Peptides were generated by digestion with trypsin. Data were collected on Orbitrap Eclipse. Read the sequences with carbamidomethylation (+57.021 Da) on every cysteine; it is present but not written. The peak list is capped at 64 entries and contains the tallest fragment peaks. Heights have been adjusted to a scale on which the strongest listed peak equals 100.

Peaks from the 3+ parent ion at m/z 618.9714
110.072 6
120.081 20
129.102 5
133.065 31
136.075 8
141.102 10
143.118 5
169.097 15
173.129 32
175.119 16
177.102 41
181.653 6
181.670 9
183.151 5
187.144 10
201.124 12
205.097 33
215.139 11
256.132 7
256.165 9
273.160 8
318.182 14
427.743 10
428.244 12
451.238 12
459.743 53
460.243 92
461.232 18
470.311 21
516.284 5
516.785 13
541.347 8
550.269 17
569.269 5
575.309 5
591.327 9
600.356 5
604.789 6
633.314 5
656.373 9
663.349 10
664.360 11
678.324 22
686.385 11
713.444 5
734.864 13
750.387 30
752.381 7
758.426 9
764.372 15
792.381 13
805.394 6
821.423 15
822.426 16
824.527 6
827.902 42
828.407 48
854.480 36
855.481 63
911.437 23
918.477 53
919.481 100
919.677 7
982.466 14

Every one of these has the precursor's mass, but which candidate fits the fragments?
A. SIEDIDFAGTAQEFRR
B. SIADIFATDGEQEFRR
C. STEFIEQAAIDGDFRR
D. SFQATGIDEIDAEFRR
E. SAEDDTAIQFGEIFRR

B (SIADIFATDGEQEFRR).

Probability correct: 99%
What each peak is: 175.119 is y1 | 461.232 is y7^2 | 569.269 is y9^2 | 604.789 is y10^2 | 678.324 is y11^2 | 734.864 is y12^2 | 792.381 is y13^2 | 827.902 is y14^2 | 201.124 is b2 | 173.129 is a2 | 120.081 is imm. F | 828.407 is y14^2 M+1
Probably co-isolated: GFLPASLVEM(ox)R, charge 2, m/z 618.33; its peaks: 205.097 is b2 | 318.182 is b3 | 550.269 is y4 | 663.349 is y5 | 686.385 is b7 | 750.387 is y6 | 821.423 is y7 | 918.477 is y8